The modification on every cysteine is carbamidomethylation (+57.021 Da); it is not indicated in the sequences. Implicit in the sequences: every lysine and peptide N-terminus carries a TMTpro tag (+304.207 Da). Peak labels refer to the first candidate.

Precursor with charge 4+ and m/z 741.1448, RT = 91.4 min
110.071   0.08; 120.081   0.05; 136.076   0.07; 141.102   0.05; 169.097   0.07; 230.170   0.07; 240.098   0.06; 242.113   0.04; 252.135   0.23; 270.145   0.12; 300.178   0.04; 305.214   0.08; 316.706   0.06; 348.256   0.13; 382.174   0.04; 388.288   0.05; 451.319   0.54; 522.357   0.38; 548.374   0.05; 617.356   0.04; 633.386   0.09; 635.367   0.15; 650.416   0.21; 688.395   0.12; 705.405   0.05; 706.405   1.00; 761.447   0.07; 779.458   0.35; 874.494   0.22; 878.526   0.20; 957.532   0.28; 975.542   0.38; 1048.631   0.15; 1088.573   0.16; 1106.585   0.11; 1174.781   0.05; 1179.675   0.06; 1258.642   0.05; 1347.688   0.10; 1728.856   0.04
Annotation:
ion	m/z
y1	451.319
y2	522.357
y3	650.416
y4	779.458
y5	878.526
y7	1048.631
y8	1179.675
b3	635.367
b4	706.405
b6	874.494
b7	975.542
b8	1106.585
y3-NH3	633.386
y4-H2O	761.447
b3-H2O	617.356
b4-H2O	688.395
b7-H2O	957.532
b8-H2O	1088.573
b11-H2O	1347.688
internal AP-CO	141.102
internal AP	169.097
internal TAP-H2O	252.135
internal TAP	270.145
intact tag	305.214
Best candidate: QTTAPATMSTAASGTTMGLVEQAK 0.99
Modified residues: only the fixed ones
Calculated monoisotopic mass: 2960.5444 Da
Mass error: +1.9 ppm
Bond coverage: 12 of 23
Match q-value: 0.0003
Taxon: Rattus norvegicus
Precursor neutral mass: 2960.550 Da
Order taken from the database: Q1-T3, P5-A6, S9-T16, G18-L19

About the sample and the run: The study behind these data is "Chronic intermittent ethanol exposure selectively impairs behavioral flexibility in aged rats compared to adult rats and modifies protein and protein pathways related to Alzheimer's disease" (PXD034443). The biological source of the sample is Rattus norvegicus. Sample details: material: hippocampus; time: aged (70 weeks old at start); extract: phosphopeptide enrichment; tmt mix: ethanol gavage and water gavage rats; fraction: 5. Digestion: trypsin. Acquired on Q Exactive HF.